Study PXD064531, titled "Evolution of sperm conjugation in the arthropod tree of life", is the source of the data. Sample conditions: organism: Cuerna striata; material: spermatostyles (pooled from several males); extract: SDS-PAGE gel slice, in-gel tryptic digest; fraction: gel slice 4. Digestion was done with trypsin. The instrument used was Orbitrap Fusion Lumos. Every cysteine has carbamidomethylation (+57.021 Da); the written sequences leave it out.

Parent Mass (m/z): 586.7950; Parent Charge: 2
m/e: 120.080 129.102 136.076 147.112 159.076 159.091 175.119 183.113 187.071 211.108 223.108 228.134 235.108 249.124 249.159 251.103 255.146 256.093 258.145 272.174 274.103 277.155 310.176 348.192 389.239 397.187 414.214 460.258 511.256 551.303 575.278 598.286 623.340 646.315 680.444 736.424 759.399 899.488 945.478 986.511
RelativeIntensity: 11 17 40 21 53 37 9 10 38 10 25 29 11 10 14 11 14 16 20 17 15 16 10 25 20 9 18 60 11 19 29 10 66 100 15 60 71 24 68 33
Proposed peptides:
1. DASYIYAIEK | firm
PTMs: none
Elemental formula: C54H81N11O18
Monoisotopic mass: 1171.5761 Da
Error: -0.6 ppm
Explained intensity: 42%
Backbone bonds with an ion: 6 of 9
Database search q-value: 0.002
Precursor neutral mass: 1171.575 Da
Fragment matches: {"147.112": "y1", "389.239": "y3", "623.340": "y5", "736.424": "y6", "899.488": "y7", "986.511": "y8", "187.071": "b2", "274.103": "b3", "129.102": "y1-H2O", "258.145": "y2-H2O", "256.093": "b3-H2O", "159.076": "a2", "348.192": "internal-IYA", "511.256": "internal-YIYA", "136.076": "imm Y"}
Likely co-fragmented peptide: LNWLADTSPR [z=2] - y1 175.119, b2 228.134, y2 272.174, b3 414.214, y5 575.278, y6 646.315, y7 759.399, y8 945.478